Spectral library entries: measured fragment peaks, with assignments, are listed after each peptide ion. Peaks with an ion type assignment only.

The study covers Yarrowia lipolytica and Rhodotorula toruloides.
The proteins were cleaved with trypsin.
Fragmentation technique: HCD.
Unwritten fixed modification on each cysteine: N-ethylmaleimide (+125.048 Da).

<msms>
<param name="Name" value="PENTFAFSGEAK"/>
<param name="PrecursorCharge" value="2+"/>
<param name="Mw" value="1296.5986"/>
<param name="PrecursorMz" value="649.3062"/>
<Mz>120.080 129.102 130.086 147.112 199.106 218.150 227.102 341.144 638.314 640.794 709.353 856.418 957.467 1071.509 1200.552</Mz>
<height>9.9 24.9 15.7 20.8 40.4 15.9 51.5 25.1 28.2 23.7 48.7 37.8 35.6 100.0 47.1</height>
<ann>"Imm-F" "y(1)-H2O" "y(1)-NH3" "y(1)" "a(2)" "y(2)" "b(2)" "b(3)" "y(6)" "prec-NH3++" "y(7)" "y(8)" "y(9)" "y(10)" "y(11)"</ann>
</msms>
Estimated probability: 99%

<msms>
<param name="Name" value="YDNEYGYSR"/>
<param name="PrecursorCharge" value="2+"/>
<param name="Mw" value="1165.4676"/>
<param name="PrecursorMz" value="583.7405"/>
<Mz>136.074 175.117 244.090 251.101 262.149 279.095 393.139 425.214 482.232 522.175 645.294 756.319 774.336 871.346 888.378 986.382 1003.401</Mz>
<height>100.0 17.5 12.6 25.5 10.1 32.3 10.4 7.1 61.3 6.6 87.4 11.6 23.9 7.5 84.1 15.8 56.9</height>
<ann>"Imm-Y" "y(1)" "int. NE" "a(2)" "y(2)" "b(2)" "b(3)" "y(3)" "y(4)" "b(4)" "y(5)" "y(6)-H2O" "y(6)" "y(7)-NH3" "y(7)" "y(8)-NH3" "y(8)"</ann>
</msms>
Estimated probability: 99%

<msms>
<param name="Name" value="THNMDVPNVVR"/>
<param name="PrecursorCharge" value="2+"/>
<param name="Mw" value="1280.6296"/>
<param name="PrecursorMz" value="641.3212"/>
<Mz>110.070 211.118 214.118 239.112 335.145 353.156 584.350 590.798 599.224 632.317 632.807 683.420 698.289 798.446 929.482 1026.503 1043.529</Mz>
<height>15.5 9.8 5.8 69.2 6.6 15.4 25.3 26.4 8.5 6.6 10.9 37.1 7.7 17.6 30.9 7.7 100.0</height>
<ann>"Imm-H" "a(2)" "int. NV" "b(2)" "b(3)-H2O" "b(3)" "y(5)" "y(10)++" "b(5)" "prec-H2O++" "prec-NH3++" "y(6)" "b(6)" "y(7)" "y(8)" "y(9)-NH3" "y(9)"</ann>
</msms>
Estimated probability: 99%